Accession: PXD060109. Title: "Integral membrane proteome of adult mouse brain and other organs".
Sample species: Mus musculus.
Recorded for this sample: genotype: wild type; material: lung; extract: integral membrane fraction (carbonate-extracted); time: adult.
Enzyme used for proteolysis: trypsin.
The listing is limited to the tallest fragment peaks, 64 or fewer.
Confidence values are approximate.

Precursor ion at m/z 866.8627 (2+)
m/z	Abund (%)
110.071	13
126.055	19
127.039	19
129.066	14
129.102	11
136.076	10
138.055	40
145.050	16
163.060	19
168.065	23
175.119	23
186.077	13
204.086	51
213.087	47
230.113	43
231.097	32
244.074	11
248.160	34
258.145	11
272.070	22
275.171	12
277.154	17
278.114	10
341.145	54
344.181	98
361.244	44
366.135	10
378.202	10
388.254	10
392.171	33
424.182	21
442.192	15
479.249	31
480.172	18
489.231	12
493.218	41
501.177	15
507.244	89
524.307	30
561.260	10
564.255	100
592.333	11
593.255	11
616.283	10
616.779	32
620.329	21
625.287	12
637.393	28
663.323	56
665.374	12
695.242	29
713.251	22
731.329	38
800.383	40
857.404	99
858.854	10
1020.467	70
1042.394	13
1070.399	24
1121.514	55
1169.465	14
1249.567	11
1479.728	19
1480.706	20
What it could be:
1. (pyro)-QC(cam)PDQTYGHVATGC(cam)R | 99%
Modifications: cyclisation to pyroglutamate on the N-terminus, carbamidomethylation on C2 and carbamidomethylation on C14
Chemical formula: C70H105N23O25S2
Theoretical neutral mass: 1731.7093 Da
Precursor mass error: +0.9 ppm
Matched intensity: 53%
Bonds covered: 11 of 14
Measured neutral mass: 1731.711 Da
Residues the ladder does not order: Q1-C2, P3-D4, G13-C14
Fragment ions: immonium H = 110.071 | immonium Y = 136.076 | y1 = 175.119 | int PD = 213.087 | int QT = 230.113 | a2 = 244.074 | b2 = 272.070 | int PDQ = 341.145 | y3 = 392.171 | int PDQT = 442.192 | y4 = 493.218 | int C(cam)PDQ = 501.177 | y10(2+) = 561.260 | y5 = 564.255 | y11-H2O(2+) = 616.283 | y11-NH3(2+) = 616.779 | y11(2+) = 625.287 | y6 = 663.323 | b6-H2O = 695.242 | b6 = 713.251 | y13(2+) = 731.329 | y7 = 800.383 | y8 = 857.404 | y9 = 1020.467 | b9 = 1070.399 | y10 = 1121.514 | b10 = 1169.465 | y11 = 1249.567